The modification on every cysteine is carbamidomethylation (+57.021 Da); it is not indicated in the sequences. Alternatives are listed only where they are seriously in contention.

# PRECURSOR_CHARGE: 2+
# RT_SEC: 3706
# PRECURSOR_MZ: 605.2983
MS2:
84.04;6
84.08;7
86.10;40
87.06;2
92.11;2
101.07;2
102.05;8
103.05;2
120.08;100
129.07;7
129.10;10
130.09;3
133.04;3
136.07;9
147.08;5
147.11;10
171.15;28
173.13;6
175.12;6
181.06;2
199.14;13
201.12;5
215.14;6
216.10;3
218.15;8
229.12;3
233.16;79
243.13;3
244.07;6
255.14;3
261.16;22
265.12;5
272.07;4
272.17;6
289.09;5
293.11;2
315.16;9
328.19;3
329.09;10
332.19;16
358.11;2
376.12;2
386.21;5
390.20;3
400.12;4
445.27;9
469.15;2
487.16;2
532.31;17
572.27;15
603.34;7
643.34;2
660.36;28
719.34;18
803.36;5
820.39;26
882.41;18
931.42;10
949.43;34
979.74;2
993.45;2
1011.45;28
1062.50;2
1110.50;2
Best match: FLECGASLNAK (0.99)
Modifications: only the fixed ones
Formula: C52H84N14O17S
Theoretical neutral mass: 1208.5860 Da
Precursor mass error: -3.2 ppm
Matched intensity: 70%
Backbone bonds with an ion: 9 of 10
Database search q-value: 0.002
Fragment assignments: 147.11 = y1+ | 218.15 = y2+ | 332.19 = y3+ | 445.27 = y4+ | 532.31 = y5+ | 603.34 = y6+ | 660.36 = y7+ | 820.39 = y8+ | 949.43 = y9+ | 261.16 = b2+ | 390.20 = b3+ | 129.10 = y1-H2O+ | 130.09 = y1-NH3+ | 201.12 = y2-NH3+ | 315.16 = y3-NH3+ | 643.34 = y7-NH3+ | 803.36 = y8-NH3+ | 931.42 = y9-H2O+ | 233.16 = a2+ | 101.07 = int GA-CO | 129.07 = int GA | 215.14 = int LE-CO | 216.10 = int GAS | 243.13 = int LE | 289.09 = int CGA | 376.12 = int CGAS | 84.04 = imm. E-H2O | 84.08 = imm. K-NH3 | 86.10 = imm. L/I | 87.06 = imm. N | 102.05 = imm. E | 120.08 = imm. F | 133.04 = imm. C(cam)

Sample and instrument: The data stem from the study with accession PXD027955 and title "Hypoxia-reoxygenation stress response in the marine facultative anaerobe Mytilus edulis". Sample source (organism): Mytilus edulis. For digestion, trypsin was used. The experiment used Q Exactive as its mass spectrometer.